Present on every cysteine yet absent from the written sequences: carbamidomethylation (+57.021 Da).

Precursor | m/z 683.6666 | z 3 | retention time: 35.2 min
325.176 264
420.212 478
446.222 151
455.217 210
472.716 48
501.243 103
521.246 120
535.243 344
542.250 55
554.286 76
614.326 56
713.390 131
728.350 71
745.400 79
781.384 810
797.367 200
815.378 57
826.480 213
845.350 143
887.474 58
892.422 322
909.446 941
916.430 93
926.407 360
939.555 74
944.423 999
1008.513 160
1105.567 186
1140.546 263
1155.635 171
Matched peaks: y5 535.243, y7 781.384, y8 909.446, y9 1008.513, y10 1105.567, b5 554.286, b7 728.350, b8 815.378, b9 944.423, b11 1140.546, y8-NH3 892.422, y8-H2O^2 446.222, b8-H2O 797.367, b9-H2O 926.407, a9 916.430, int PELD 455.217, int PELDS 542.250
Peptide: VPELDSSSEPVQVFDGSTR
ID confidence: good
Lower-ranked matches: none
Elemental formula: C87H137N23O34
Calculated monoisotopic mass: 2047.9698 Da
Error: +4.0 ppm
Cleavages seen: 8 of 18
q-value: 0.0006
Precursor neutral mass: 2047.978 Da

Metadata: Sample: Arabidopsis thaliana. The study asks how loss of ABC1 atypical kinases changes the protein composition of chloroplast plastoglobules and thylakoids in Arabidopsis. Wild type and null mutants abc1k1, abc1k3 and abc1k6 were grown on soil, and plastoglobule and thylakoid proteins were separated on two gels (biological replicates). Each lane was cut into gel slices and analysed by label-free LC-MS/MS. Peptides were produced with trypsin as the protease. Recorded on Q Exactive.